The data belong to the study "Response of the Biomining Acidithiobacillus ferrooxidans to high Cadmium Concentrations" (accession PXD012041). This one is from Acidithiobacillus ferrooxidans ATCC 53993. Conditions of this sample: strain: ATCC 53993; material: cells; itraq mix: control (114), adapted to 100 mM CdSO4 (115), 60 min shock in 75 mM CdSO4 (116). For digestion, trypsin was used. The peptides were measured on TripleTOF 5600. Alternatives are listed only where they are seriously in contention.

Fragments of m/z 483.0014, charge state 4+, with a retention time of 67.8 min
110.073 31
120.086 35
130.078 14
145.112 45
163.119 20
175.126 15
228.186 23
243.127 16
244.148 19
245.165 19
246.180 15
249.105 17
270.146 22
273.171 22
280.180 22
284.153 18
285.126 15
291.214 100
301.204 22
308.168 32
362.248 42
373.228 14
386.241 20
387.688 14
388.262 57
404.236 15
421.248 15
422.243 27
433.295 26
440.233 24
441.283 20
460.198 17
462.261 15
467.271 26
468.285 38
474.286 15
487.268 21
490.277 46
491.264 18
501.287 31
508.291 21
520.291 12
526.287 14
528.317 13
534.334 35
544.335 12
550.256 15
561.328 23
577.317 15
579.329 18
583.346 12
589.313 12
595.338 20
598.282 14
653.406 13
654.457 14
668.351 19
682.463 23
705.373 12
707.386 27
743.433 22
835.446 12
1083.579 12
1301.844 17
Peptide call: (+144.10)-YLSAQQADNEMTAAK(+144.10)
Certainty: probable, 90%
PTMs: an iTRAQ 4-plex tag on the N-terminus and an iTRAQ 4-plex tag on K15
Elemental formula: C76[13C]6H133N21[15N]2O28S
From protein: HlyD family secretion protein (DN052_06915, A0A2W1KJT2)
Position in protein: 135-149
Taxon: Acidithiobacillus ferrooxidans
Measured neutral mass: 1927.976 Da
Order taken from the database: L2-S3, A7-M11
Identified fragments:
| m/z | ion |
|---|---|
| 280.18 | a1 |
| 291.21 | y1 |
| 308.17 | b1 |
| 362.25 | y2 |
| 433.30 | y3 |
| 490.28 | b3-H2O |
| 508.29 | b3 |
| 534.33 | y4 |
| 579.33 | b4 |
| 707.39 | b5 |
| 835.45 | b6 |